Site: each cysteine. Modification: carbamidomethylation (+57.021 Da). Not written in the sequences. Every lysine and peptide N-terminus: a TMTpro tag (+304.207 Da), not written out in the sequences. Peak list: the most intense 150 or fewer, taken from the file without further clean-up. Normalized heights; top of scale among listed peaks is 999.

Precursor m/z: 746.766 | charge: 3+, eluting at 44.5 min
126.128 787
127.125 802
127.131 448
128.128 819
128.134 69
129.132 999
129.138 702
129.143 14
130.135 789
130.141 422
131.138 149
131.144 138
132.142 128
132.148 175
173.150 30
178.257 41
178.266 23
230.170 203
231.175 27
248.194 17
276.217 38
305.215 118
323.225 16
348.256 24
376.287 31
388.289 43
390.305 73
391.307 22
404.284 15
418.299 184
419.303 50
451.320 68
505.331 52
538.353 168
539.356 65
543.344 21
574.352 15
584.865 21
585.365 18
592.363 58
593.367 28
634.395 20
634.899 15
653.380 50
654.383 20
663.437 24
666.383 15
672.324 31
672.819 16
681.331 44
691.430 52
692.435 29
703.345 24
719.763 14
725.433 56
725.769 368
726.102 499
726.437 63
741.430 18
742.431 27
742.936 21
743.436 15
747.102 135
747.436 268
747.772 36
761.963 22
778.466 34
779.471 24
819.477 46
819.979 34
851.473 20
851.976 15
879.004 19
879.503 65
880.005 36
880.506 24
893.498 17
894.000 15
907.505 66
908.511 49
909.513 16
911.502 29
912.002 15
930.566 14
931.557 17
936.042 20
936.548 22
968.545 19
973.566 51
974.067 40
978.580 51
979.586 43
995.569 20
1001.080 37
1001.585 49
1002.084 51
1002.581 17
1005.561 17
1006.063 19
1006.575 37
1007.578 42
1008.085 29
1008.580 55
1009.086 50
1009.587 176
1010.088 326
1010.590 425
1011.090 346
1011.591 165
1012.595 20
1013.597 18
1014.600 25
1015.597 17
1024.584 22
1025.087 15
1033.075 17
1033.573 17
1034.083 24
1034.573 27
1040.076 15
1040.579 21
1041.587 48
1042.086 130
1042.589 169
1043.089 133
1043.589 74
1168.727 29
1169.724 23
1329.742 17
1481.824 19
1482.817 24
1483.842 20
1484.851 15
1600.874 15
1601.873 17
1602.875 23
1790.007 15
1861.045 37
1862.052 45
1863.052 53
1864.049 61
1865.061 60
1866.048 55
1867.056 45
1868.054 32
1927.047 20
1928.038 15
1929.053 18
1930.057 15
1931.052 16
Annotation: 126.128: reporter | 127.125: reporter | 127.131: reporter | 128.128: reporter | 128.134: reporter | 129.132: reporter | 129.138: reporter | 129.143: reporter | 130.135: reporter | 130.141: reporter | 131.138: reporter | 131.144: reporter | 132.142: reporter | 132.148: reporter | 305.215: tag ion | 390.305: a1 | 391.307: a1 iso1 | 418.299: b1 | 419.303: b1 iso1 | 451.320: y1 | 505.331: b2 | 538.353: y2 | 539.356: y2 iso1 | 543.344: y4++ | 574.352: b3-H2O | 592.363: b3 | 593.367: b3 iso1 | 653.380: y3 | 654.383: y3 iso1 | 663.437: a4 | 691.430: b4 | 692.435: b4 iso1 | 725.433: p-CH4SO+++ | 778.466: b5 | 779.471: b5 iso1 | 907.505: b6 | 908.511: b6 iso1 | 909.513: b6 iso2 | 978.580: a7 | 979.586: a7 iso1 | 1006.575: b7 | 1007.578: b7 iso1
Candidate: ISSVSEVM[Oxidation]KDSK (99%)
Share of listed intensity explained: 57%
Organism: Mus musculus
Observed mass: 2237.276 Da

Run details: The sample was prepared from Mus musculus. Experimental condition: material: heart. Digestion enzyme: trypsin. Mass spectrometer Orbitrap Fusion Lumos, fragmentation HCD.